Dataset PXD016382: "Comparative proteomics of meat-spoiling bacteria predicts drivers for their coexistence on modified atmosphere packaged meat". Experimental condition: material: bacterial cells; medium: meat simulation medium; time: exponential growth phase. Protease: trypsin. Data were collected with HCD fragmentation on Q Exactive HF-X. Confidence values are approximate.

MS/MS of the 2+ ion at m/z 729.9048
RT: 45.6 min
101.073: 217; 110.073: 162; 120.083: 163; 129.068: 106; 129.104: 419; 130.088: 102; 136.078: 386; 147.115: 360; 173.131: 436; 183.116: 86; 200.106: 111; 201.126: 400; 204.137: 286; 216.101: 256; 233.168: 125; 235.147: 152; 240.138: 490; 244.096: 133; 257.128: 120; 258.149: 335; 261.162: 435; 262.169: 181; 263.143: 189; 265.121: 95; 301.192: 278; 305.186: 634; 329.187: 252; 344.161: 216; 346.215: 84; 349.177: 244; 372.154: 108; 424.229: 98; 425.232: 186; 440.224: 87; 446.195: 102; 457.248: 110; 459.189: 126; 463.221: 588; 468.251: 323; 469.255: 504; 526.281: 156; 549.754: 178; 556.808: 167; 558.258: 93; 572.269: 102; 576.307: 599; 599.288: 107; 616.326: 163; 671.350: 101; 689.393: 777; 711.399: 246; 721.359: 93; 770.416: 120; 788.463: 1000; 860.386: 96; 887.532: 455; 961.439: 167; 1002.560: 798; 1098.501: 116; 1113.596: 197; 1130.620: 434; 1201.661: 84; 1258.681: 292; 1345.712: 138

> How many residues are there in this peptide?
It has 14 residues.

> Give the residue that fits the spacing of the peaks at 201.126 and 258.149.
Taking the difference yields 57.023, in agreement with glycine (G), residue mass 57.021.

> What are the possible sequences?
LSGAQDVVLLNSDK
How sure: almost certain
Alternatives: none found

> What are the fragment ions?
y1 = 147.115, y3 = 349.177, y4 = 463.221, y5 = 576.307, y6 = 689.393, y7 = 788.463, y8 = 887.532, y9 = 1002.560, y10 = 1130.620, y11 = 1201.661, y12 = 1258.681, y13 = 1345.712, b2 = 201.126, b3 = 258.149, b4 = 329.187, b5 = 457.248, b7 = 671.350, b8 = 770.416, y1-H2O = 129.104, y1-NH3 = 130.088, y4-NH3 = 446.195, y10-NH3 = 1113.596, y10-H2O++ = 556.808, b2-H2O = 183.116, b3-H2O = 240.138, b5-NH3 = 440.224, a2 = 173.131, a4 = 301.192, internal-GA = 129.068, internal-AQ = 200.106, internal-SGA = 216.101, internal-QD = 244.096, internal-GAQ = 257.128, internal-SGAQ = 344.161, internal-GAQD = 372.154, Q immonium = 101.073

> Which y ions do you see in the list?
y1, y3, y4, y5, y6, y7, y8, y9, y10, y11, y12 and y13.

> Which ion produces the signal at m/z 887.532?
That's y8 at m/z 887.532, in other words the last 8 residues (VVLLNSDK), charge 1+.

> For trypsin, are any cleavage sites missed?
No missed sites.